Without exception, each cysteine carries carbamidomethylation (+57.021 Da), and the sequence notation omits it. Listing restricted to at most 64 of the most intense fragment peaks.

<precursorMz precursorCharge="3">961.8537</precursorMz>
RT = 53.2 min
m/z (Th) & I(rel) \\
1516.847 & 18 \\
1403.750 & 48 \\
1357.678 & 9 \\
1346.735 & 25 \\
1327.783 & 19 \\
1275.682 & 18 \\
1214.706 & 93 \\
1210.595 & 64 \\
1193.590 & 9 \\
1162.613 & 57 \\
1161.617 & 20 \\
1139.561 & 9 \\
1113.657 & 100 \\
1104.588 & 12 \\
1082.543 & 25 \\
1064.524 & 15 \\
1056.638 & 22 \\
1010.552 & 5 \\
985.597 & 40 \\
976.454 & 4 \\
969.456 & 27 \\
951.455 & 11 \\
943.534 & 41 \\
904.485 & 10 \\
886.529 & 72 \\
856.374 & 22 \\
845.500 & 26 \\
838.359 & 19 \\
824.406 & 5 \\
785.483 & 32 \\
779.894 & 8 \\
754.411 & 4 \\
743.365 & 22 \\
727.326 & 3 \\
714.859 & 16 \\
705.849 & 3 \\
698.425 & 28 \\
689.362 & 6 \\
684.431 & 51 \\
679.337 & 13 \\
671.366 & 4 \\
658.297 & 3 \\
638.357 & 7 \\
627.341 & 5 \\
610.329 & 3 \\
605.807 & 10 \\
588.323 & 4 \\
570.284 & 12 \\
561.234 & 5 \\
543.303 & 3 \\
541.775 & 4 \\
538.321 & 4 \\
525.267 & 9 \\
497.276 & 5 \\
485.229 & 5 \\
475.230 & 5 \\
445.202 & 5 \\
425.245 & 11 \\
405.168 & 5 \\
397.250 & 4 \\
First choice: ELSDPENALIGAFAGALTGAVTTPLDVIK (prob. 99%)
Modified residues: none
Elemental formula: C129H211N31O43
Theoretical neutral mass: 2882.5277 Da
Mass error: +4.0 ppm
Bond coverage: 15 of 28
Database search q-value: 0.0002
Measured neutral mass: 2882.539 Da
Order taken from the database: E1-D4, P5-A8, A14-A16, P24-K29
Fragment matches:
1113.66 → y11
1214.71 → y12
886.53 → y8
1210.60 → b12
684.43 → y6
985.60 → y9
785.48 → y7
969.46 → b9
1082.54 → b10
1056.64 → y10
856.37 → b8
838.36 → b8-H2O
1327.78 → y13
1064.52 → b10-H2O
951.46 → b9-H2O
425.25 → internal-PLDV
1139.56 → b11
1357.68 → b13
525.27 → internal-PENAL
1193.59 → b12-NH3
638.36 → internal-PENALI
445.20 → b4

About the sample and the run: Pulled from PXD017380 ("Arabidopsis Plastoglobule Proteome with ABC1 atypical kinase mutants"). Species of origin: Arabidopsis thaliana. Recorded for this sample: strain: Col-0; time: 2.5 weeks growth; medium: soil, 16 hour photoperiod. Proteolysis: trypsin. Acquisition instrument: Q Exactive.